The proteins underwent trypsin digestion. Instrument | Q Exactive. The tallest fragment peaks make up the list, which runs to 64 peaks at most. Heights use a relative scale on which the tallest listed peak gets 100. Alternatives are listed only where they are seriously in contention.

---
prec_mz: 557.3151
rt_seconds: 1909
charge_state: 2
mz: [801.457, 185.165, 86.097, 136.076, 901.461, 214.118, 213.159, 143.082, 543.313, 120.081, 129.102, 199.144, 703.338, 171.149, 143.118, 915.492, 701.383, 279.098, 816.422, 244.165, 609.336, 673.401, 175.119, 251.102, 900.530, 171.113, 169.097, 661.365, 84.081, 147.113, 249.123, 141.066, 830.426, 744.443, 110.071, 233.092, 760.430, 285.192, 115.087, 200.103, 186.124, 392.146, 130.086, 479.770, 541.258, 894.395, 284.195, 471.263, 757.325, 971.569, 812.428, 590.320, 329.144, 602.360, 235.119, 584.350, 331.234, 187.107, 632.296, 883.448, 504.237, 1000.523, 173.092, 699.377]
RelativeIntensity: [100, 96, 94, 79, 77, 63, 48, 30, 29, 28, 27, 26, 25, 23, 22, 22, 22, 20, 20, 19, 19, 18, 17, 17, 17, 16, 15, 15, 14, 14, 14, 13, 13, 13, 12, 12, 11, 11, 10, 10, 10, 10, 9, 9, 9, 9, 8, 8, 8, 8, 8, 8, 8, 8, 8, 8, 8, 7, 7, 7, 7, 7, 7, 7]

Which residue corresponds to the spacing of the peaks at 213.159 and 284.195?
Difference 71.036, in line with alanine (A) (residue mass 71.037).

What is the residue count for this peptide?
11 residues long.

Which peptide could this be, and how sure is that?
{"IVAEGTPDALK": "fairly confident, 90%"}

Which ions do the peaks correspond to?
147.113  y1
331.234  y3
543.313  y5
701.383  y7
830.426  y8
901.461  y9
1000.523  y10
213.159  b2
284.195  b3
129.102  y1-H2O
130.086  y1-NH3
883.448  y9-H2O
185.165  a2
84.081  imm K-NH3
86.097  imm L/I

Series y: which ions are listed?
y1, y3, y5, y7, y8, y9 and y10.

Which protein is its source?
Multidrug ABC transporter ATPase (RAM_42385, A0A9R0UDC2), residues 218 to 228.

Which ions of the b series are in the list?
b2 and b3.

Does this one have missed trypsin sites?
No missed cleavages.